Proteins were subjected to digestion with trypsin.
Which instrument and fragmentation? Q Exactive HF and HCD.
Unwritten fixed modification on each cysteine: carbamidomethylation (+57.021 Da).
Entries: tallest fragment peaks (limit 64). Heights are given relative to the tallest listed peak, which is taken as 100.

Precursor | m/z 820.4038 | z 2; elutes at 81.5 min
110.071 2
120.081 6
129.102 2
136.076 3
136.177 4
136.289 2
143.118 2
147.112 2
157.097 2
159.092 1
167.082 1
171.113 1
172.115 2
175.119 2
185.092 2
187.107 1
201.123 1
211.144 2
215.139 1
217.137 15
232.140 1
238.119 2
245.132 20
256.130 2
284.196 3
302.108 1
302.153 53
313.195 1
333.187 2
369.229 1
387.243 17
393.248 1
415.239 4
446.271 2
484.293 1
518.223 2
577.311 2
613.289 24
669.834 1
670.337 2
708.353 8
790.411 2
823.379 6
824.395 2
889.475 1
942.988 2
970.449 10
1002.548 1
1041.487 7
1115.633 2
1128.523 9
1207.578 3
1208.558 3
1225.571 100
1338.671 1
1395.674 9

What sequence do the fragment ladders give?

The precursor sits at m/z 820.4038 with charge 2+, so the neutral mass is 1638.793 Da.

y series read C-terminus first; origin at water plus a proton (19.018):
y1 175.119: +156.101 = R
y2 232.140: +57.021 = G
y3 333.187: +101.047 = T
y4 446.271: +113.084 = L/I
y5 577.311: +131.040 = M
y6 708.353: +131.042 = M
y7 823.379: +115.026 = D
y8 970.449: +147.070 = F
y9 1041.487: +71.038 = A
y10 1128.523: +87.036 = S
y11 1225.571: +97.048 = P
y13 1395.674: +170.103 = maybe A + V, or G + L/I; order not shown
How far from the last y ion to MH+? 244.13 = maybe F + P, or L/I + M; order not shown

b ions, from the N-terminus, starting at a proton (1.007):
b2 245.132: +244.125 = maybe F + P, or L/I + M; order not shown
b3 302.153: +57.021 = G
b4 415.239: +113.086 = L/I

Result: <244.125>GLPSAFDMMLTGR, incomplete where a mass is shown. Leu and Ile weigh the same, so both are written L.

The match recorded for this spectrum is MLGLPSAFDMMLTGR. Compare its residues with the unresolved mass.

ML accounts for the 244.125 gap (calc. 244.125).
Peptide mass: 1638.793 Da (calculated).

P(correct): 0.99
Identified fragments: 1225.57 -> y11 | 302.15 -> b3 | 613.29 -> y11^2+ | 245.13 -> b2 | 387.24 -> a4 | 217.14 -> a2 | 970.45 -> y8 | 1128.52 -> y10 | 1395.67 -> y13 | 708.35 -> y6 | 1041.49 -> y9 | 823.38 -> y7 | 120.08 -> F immonium | 415.24 -> b4 | 284.20 -> int LGL | 185.09 -> int PS | 577.31 -> y5 | 143.12 -> int LG-CO | 446.27 -> y4 | 175.12 -> y1 | 256.13 -> int PSA | 333.19 -> y3 | 157.10 -> int PS-CO | 238.12 -> int PSA-H2O | 518.22 -> int PSAFD | 670.34 -> y12^2+ 13C | 211.14 -> int LP | 232.14 -> y2 | 215.14 -> int LT | 171.11 -> int LG | 669.83 -> y12^2+ | 167.08 -> int PS-H2O